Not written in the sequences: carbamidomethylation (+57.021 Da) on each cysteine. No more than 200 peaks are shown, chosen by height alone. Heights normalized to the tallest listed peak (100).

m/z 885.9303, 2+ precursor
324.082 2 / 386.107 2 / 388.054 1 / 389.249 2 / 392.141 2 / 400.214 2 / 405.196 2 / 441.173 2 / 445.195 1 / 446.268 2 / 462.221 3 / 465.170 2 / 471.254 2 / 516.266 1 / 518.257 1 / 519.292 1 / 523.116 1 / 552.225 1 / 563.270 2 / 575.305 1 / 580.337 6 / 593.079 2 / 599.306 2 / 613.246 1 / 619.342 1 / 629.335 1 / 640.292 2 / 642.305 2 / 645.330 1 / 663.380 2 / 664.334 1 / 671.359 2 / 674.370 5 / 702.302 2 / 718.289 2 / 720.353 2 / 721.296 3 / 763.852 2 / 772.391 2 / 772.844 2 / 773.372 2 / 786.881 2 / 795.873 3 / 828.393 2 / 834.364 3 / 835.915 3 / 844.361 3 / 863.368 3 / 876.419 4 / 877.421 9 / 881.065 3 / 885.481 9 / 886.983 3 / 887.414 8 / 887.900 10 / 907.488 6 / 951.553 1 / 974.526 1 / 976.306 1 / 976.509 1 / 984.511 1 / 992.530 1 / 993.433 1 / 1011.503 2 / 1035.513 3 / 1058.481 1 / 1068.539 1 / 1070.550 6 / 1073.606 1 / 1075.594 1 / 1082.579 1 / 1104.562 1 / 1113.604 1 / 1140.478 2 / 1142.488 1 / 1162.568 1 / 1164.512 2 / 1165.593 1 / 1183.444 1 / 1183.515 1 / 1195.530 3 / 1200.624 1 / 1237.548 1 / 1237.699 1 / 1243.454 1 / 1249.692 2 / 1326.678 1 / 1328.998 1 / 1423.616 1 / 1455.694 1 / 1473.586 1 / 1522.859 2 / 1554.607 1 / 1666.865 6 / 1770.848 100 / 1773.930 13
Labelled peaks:
ion	m/z
y2	389.249
b4	445.195
prec-NH3++	877.421
y6	907.488
b8-H2O	993.433
y7	1070.550
b9	1140.478
y9	1326.678
y10	1455.694
prec	1770.848
Matches:
1. VESEQQYFEIEK[+86.0368]R (confidence 40%)
Measured neutral mass: 1769.846 Da

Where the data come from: Organism of origin: Mus musculus. The sample: material: kidney. Cleavage enzyme: trypsin. Mass spectrometer used: timsTOF Pro. Note that fragments of known charge are reported as if singly charged.